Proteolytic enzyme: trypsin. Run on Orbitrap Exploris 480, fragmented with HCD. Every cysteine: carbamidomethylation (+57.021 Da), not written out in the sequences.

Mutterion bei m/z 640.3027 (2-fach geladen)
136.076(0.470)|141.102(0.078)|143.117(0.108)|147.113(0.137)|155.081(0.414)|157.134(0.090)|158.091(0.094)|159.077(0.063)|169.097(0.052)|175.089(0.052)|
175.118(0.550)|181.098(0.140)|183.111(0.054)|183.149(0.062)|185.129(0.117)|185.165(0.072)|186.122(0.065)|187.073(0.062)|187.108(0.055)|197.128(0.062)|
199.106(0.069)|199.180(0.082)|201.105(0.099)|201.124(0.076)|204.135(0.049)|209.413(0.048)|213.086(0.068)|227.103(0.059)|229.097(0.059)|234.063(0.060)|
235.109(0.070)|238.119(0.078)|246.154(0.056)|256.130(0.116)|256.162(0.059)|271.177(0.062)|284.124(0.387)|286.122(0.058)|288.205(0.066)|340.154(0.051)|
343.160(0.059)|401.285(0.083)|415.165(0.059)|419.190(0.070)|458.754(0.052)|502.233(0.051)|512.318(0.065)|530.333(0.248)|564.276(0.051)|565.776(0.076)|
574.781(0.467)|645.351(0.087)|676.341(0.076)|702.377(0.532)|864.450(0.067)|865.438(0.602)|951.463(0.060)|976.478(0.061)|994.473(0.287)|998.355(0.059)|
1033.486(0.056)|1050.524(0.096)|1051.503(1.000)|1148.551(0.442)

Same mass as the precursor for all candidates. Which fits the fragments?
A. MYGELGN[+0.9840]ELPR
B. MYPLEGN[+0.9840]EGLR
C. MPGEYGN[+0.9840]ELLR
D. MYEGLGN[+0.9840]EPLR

Answer: C
b and y ions with a match: 3 for A, 4 for B, 14 for C and 4 for D.

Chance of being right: 0.99
Peaks accounted for:
mz,ion
175.118,y1
288.205,y2
401.285,y3
530.333,y4
645.351,y5
702.377,y6
865.438,y7
994.473,y8
1051.503,y9
1148.551,y10
574.781,y10²⁺
229.097,b2
286.122,b3
415.165,b4
158.091,y1-NH3
271.177,y2-NH3
512.318,y4-H2O
976.478,y8-H2O
1033.486,y9-H2O
565.776,y10-H2O²⁺
201.105,a2
155.081,int. PG
284.124,int. PGE
136.076,imm Y